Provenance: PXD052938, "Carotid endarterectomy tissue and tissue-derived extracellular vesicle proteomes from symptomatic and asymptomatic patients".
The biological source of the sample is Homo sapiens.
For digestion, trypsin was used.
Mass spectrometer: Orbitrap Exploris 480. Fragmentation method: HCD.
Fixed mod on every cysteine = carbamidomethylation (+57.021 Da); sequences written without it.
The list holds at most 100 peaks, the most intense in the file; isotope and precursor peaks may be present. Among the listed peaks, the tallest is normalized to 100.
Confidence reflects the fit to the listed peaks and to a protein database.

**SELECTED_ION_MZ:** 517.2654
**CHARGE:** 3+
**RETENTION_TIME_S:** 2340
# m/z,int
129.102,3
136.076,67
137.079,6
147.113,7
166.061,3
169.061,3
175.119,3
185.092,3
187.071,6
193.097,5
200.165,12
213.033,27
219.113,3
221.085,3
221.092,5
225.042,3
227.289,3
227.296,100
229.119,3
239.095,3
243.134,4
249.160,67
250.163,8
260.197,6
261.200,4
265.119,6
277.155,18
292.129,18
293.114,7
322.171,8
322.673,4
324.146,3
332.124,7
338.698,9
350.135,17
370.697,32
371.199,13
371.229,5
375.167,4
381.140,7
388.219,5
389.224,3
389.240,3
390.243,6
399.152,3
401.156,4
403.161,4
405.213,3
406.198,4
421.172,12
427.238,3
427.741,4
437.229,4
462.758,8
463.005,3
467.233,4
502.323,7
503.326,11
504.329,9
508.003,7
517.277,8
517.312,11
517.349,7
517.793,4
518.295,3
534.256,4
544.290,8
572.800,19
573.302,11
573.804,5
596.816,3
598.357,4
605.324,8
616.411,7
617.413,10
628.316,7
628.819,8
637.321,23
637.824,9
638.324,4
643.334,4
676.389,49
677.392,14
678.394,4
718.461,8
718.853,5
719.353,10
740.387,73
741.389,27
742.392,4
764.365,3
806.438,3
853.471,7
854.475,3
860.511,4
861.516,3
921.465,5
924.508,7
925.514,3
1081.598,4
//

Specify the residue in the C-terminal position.
Arginine (R)

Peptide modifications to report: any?
Reportable modification: yes; oxidation on M12.

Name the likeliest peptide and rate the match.
IYEGYALPHAIM[Oxidation]R, very strong

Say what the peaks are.
y1 = 175.119, y5 = 643.334, y5^2 = 322.171, y6 = 740.387, y6^2 = 370.697, y7 = 853.471, y7^2 = 427.238, y8 = 924.508, y8^2 = 462.758, y9^2 = 544.290, y10^2 = 572.800, y11^2 = 637.321, y12^2 = 718.853, b2 = 277.155, b3 = 406.198, y6-64 = 676.389, y6-64^2 = 338.698, y8-64 = 860.511, y11-64^2 = 605.324, y11-18^2 = 628.316, a2 = 249.160, internal-EG-18 = 169.061, internal-EG = 187.071, internal-GY-28 = 193.097, internal-GY = 221.092, internal-YE-28 = 265.119, internal-GYA = 292.129, internal-YE = 293.114, internal-YEG-18 = 332.124, internal-YEG = 350.135, internal-GYAL = 405.213, internal-EGYA = 421.172, Y immonium = 136.076, Y immonium+i = 137.079, a2+i = 250.163, y5^2+i = 322.673, y6^2+i = 371.199, y10^2+i = 573.302, y10^2+2i = 573.804, y11-18^2+i = 628.819, y11^2+i = 637.824, y11^2+2i = 638.324, y6-64+i = 677.392, y6-64+2i = 678.394, y6+i = 741.389, y6+2i = 742.392, y7+i = 854.475, y8-64+i = 861.516, y8+i = 925.514

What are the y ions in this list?
y1, y5, y6, y7, y8, y9, y10, y11 and y12.

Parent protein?
Actin, alpha skeletal muscle (ACTA1, P68133), residues 167 to 179 (other genes whose proteins hold it: 3).